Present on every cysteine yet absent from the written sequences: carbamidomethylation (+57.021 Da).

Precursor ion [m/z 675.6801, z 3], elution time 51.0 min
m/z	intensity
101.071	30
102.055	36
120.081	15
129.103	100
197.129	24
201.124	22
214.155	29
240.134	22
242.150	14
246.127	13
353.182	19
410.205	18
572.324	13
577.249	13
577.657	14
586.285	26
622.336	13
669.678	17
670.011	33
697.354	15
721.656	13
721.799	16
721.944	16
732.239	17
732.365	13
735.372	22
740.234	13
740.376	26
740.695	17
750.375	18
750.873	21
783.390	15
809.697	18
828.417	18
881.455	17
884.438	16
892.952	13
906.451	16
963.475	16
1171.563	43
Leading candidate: QLQGVNLTPCEKHIMEK
How sure: 90%
Modifications: only the fixed ones | Molecular formula: C86H145N25O27S2 | Monoisotopic mass: 2024.0183 Da | Precursor error: +0.1 ppm | Explained intensity: 51% | Bond coverage: 4 of 16 | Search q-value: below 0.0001 | Measured neutral mass: 2024.018 Da
Peak assignments: 101.071 = a_1 | 102.055 = immonium E | 129.103 = y_1-H2O | 214.155 = a_2 | 242.150 = b_2 | 353.182 = b_3-NH3 | 410.205 = b_4-NH3 | 586.285 = y_9++ | 622.336 = b_6-H2O | 669.678 = parent-H2O+++ | 670.011 = parent-NH3+++ | 750.375 = y_12++ | 750.873 = y_12++ 13C | 828.417 = y_14++ | 1171.563 = y_9

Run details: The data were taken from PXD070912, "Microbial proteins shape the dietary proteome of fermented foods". The sample: material: tempeh; extract: SDS lysate, S-Trap tryptic peptides. Protease used: trypsin. Acquisition details: instrument Orbitrap Exploris 480, fragmentation HCD.